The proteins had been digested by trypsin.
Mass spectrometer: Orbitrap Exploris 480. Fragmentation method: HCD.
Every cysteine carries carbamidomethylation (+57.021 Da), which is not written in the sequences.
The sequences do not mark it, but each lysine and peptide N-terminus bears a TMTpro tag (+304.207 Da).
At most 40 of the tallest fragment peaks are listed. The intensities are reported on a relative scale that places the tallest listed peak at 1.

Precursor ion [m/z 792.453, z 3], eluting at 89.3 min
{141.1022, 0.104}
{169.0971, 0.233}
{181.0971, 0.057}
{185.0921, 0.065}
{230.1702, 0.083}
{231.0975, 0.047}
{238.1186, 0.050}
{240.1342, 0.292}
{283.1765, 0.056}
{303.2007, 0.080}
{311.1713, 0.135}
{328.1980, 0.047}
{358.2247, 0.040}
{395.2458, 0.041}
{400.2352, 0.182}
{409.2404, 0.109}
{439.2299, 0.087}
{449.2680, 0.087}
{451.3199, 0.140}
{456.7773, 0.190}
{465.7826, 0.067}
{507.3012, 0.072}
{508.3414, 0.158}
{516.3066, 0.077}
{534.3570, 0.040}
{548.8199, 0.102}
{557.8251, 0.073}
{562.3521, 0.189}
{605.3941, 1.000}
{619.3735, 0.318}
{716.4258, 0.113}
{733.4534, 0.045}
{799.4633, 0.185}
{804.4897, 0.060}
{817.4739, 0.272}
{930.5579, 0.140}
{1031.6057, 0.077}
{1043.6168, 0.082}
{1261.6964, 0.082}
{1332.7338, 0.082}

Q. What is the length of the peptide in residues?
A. 19 residues in total.

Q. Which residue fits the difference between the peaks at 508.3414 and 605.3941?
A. Observed difference: 97.0527. Matching residue: proline (P). Residue mass: 97.0528.

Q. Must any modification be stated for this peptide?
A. No, none to report.

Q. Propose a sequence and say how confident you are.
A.
1. GSLGPTLTTEAPAAAQPGK, probability 0.99

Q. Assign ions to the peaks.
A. 141.10 -> internal AP-CO, 169.10 -> internal AP, 231.10 -> internal TE, 240.13 -> internal APA, 303.20 -> y3²⁺, 311.17 -> internal APAA, 439.23 -> internal PAAAQ, 449.27 -> b2, 451.32 -> y1, 508.34 -> y2, 534.36 -> a3, 557.83 -> y9²⁺, 562.35 -> b3, 605.39 -> y3, 619.37 -> b4, 716.43 -> b5, 733.45 -> y4, 799.46 -> b6-H2O, 804.49 -> y5, 817.47 -> b6, 930.56 -> b7, 1031.61 -> b8, 1043.62 -> y8, 1261.70 -> b10, 1332.73 -> b11